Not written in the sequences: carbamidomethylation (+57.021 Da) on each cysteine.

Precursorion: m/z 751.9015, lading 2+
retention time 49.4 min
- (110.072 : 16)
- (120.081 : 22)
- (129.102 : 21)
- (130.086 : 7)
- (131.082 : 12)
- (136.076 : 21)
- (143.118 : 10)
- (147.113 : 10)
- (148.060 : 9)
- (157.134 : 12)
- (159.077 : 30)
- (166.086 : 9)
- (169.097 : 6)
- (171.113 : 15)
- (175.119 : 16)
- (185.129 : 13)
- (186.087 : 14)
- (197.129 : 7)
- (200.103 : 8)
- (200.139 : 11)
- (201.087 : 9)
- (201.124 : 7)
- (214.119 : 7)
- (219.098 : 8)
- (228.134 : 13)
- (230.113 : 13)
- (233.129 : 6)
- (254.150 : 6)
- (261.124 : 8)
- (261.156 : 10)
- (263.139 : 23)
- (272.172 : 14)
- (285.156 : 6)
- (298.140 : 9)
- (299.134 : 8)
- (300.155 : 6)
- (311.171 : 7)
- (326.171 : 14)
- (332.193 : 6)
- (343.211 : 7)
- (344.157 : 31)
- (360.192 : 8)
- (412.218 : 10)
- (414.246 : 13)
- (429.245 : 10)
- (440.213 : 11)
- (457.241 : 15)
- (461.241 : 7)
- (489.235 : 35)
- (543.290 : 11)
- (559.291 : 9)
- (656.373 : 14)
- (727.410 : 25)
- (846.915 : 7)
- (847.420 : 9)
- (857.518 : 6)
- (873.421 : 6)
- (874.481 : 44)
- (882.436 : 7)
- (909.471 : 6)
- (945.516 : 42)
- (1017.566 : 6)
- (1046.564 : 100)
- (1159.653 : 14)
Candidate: SAANITAFALEAAPR
Chance of being right: 0.99
Modifications: none | Elemental formula: C66H107N19O21 | Theoretical neutral mass: 1501.7889 Da | Mass error: -0.3 ppm | Explained intensity: 59% | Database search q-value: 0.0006 | Observed mass: 1501.788 Da | Cleavage: one end was not made by the enzyme | Stretches of unproven order: S1-A2
Peak identities: 120.081 (immonium F) | 131.082 (a2) | 157.134 (AL-CO internal) | 159.077 (b2) | 169.097 (AP internal) | 175.119 (y1) | 185.129 (AL internal) | 186.087 (AN internal) | 200.139 (NI-CO internal) | 201.087 (EA internal) | 228.134 (NI internal) | 230.113 (b3) | 272.172 (y2) | 343.211 (y3) | 344.157 (b4) | 414.246 (y4) | 429.245 (a5) | 440.213 (b5-NH3) | 457.241 (b5) | 461.241 (FALE internal) | 543.290 (y5) | 656.373 (y6) | 727.410 (y7) | 874.481 (y8) | 945.516 (y9) | 1046.564 (y10) | 1159.653 (y11)

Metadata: Organism of origin: Cupriavidus necator H16. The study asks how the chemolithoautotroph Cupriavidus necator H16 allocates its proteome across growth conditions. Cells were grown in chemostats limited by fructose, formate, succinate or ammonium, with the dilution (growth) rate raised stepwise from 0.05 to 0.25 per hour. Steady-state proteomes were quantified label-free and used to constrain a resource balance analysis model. Proteolysis was carried out with trypsin. These are HCD spectra acquired on Q Exactive HF.